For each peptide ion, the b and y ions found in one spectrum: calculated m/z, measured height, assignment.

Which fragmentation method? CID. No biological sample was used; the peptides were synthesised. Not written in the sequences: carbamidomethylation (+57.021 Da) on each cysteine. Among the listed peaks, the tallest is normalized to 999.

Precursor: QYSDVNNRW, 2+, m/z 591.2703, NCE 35
205.097 / 436 [y1]
292.129 / 218 [b2]
295.146 / 28 [y4++]
361.198 / 999 [y2]
379.161 / 79 [b3]
402.193 / 43 [y6++]
445.709 / 354 [y7++]
475.241 / 707 [y3]
489.225 / 920 [b8++]
494.188 / 122 [b4]
527.241 / 98 [y8++]
589.284 / 16 [y4]
593.257 / 2 [b5]
688.353 / 373 [y5]
707.299 / 40 [b6]
803.379 / 475 [y6]
821.342 / 44 [b7]
890.411 / 685 [y7]
977.444 / 521 [b8]
1053.475 / 33 [y8]

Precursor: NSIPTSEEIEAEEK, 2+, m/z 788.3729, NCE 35
276.155 / 6 [y2]
315.166 / 207 [b3]
405.198 / 10 [y3]
412.219 / 3 [b4]
424.206 / 3 [y7++]
476.235 / 25 [y4]
488.727 / 1 [y8++]
513.267 / 2 [b5]
532.243 / 1 [y9++]
600.299 / 6 [b6]
605.278 / 30 [y5]
631.293 / 292 [y11++]
687.835 / 120 [y12++]
718.362 / 22 [y6]
729.341 / 8 [b7]
731.351 / 39 [y13++]
847.404 / 17 [y7]
858.384 / 13 [b8]
971.468 / 12 [b9]
976.447 / 20 [y8]
1063.479 / 17 [y9]
1100.511 / 29 [b10]
1164.527 / 13 [y10]
1171.548 / 11 [b11]
1261.579 / 999 [y11]
1300.590 / 10 [b12]
1374.663 / 25 [y12]
1429.633 / 15 [b13]

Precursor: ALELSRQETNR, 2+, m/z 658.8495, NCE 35
185.128 / 24 [b2]
289.162 / 65 [y2]
314.171 / 207 [b3]
324.159 / 5 [y5++]
335.698 / 1 [b6++]
390.210 / 723 [y3]
399.727 / 22 [b7++]
402.210 / 57 [y6++]
427.255 / 50 [b4]
445.726 / 72 [y7++]
514.287 / 35 [b5]
514.772 / 35 [b9++]
519.252 / 221 [y4]
566.789 / 91 [y9++]
571.794 / 22 [b10++]
623.331 / 83 [y10++]
647.311 / 421 [y5]
670.388 / 254 [b6]
798.447 / 143 [b7]
803.412 / 16 [y6]
890.444 / 29 [y7]
927.489 / 999 [b8]
1003.528 / 12 [y8]
1028.537 / 127 [b9]
1132.571 / 9 [y9]
1142.580 / 454 [b10]
1245.655 / 1 [y10]

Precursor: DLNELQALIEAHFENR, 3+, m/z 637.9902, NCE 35
229.118 / 39 [b2]
289.162 / 8 [y2]
343.161 / 15 [b3]
351.670 / 8 [y5++]
387.188 / 15 [y6++]
418.204 / 3 [y3]
451.709 / 57 [y7++]
472.204 / 55 [b4]
508.251 / 55 [y8++]
564.793 / 85 [y9++]
565.273 / 85 [y4]
585.288 / 43 [b5]
600.312 / 122 [y10++]
664.341 / 186 [y11++]
674.349 / 1 [b12++]
702.332 / 7 [y5]
713.346 / 12 [b6]
720.883 / 424 [y12++]
773.369 / 7 [y6]
784.384 / 10 [b7]
785.405 / 284 [y13++]
812.404 / 4 [b14++]
842.426 / 999 [y14++]
869.426 / 1 [b15++]
897.468 / 11 [b8]
902.411 / 6 [y7]
1010.552 / 11 [b9]
1015.496 / 4 [y8]
1128.580 / 1 [y9]
1139.594 / 2 [b10]
1199.617 / 1 [y10]
1210.631 / 1 [b11]
1327.675 / 1 [y11]

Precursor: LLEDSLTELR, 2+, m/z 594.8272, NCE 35
175.119 / 21 [y1]
227.175 / 210 [b2]
288.203 / 123 [y2]
316.192 / 13 [y5++]
356.218 / 71 [b3]
417.222 / 169 [y7++]
417.246 / 169 [y3]
471.245 / 117 [b4]
481.743 / 109 [y8++]
518.293 / 351 [y4]
538.285 / 167 [y9++]
558.277 / 98 [b5]
631.377 / 161 [y5]
671.361 / 140 [b6]
718.409 / 167 [y6]
772.409 / 84 [b7]
833.436 / 321 [y7]
901.451 / 56 [b8]
962.479 / 999 [y8]
1014.535 / 78 [b9]
1075.563 / 41 [y9]

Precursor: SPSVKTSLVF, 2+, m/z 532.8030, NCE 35
166.086 / 353 [y1]
185.092 / 40 [b2]
250.147 / 6 [b5++]
265.155 / 165 [y2]
272.124 / 48 [b3]
344.187 / 17 [b7++]
371.193 / 172 [b4]
378.239 / 4 [y3]
397.245 / 20 [y7++]
400.729 / 280 [b8++]
440.761 / 201 [y8++]
450.263 / 871 [b9++]
465.271 / 24 [y4]
489.287 / 80 [y9++]
499.287 / 95 [b5]
566.318 / 83 [y5]
600.335 / 35 [b6]
687.367 / 27 [b7]
694.413 / 233 [y6]
793.482 / 30 [y7]
800.451 / 590 [b8]
880.514 / 103 [y8]
899.520 / 999 [b9]
977.567 / 1 [y9]

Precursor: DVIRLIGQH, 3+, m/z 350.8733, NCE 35
156.077 / 6 [y1]
171.082 / 2 [y3++]
215.103 / 114 [b2]
227.624 / 4 [y4++]
242.648 / 4 [b4++]
284.135 / 4 [y2]
284.166 / 4 [y5++]
299.190 / 9 [b5++]
328.187 / 6 [b3]
341.157 / 92 [y3]
355.732 / 14 [b6++]
362.217 / 41 [y6++]
384.242 / 1 [b7++]
418.759 / 999 [y7++]
448.272 / 2 [b8++]
454.241 / 8 [y4]
468.293 / 8 [y8++]
484.288 / 6 [b4]
567.325 / 2 [y5]
597.372 / 19 [b5]
710.456 / 1 [b6]
767.477 / 1 [b7]